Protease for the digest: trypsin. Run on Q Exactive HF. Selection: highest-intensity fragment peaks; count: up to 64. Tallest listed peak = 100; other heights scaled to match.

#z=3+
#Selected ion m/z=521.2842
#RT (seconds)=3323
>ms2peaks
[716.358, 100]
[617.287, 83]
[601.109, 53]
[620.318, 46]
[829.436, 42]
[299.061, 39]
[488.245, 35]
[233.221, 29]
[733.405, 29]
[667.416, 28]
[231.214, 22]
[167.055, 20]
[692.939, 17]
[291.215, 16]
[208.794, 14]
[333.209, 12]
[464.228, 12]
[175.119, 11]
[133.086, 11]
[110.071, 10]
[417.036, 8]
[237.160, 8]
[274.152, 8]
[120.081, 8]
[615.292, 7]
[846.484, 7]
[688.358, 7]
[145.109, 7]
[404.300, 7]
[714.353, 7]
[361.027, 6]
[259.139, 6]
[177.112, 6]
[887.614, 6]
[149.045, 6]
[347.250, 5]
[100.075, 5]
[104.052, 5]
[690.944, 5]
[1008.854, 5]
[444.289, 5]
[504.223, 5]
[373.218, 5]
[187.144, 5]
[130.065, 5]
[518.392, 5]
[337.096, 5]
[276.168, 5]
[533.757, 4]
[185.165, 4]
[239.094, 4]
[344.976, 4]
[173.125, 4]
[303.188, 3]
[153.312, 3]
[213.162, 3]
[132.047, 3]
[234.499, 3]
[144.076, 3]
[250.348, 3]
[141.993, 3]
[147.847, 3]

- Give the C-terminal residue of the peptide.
  Arginine [R].

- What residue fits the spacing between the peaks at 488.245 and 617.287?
  That is a gap of 129.042, so it matches glutamate (E) (residue mass 129.043).

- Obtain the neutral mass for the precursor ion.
  1560.831 Da, calculated as (m/z − 1.00728) × 3.

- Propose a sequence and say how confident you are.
  (itraq4)-EVDEVLLVGGMTR 99%

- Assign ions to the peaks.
  y1 175.12
y2 276.17
y4 464.23
y6 620.32
y7 733.41
y8 846.48
b1 274.15
b2 373.22
b3 488.25
b4 617.29
b5 716.36
b6 829.44
y2-NH3 259.14
y5-NH3 504.22
a5 688.36
int(VL-CO) 185.17
int(VL) 213.16
immonium M 104.05
intact tag 145.11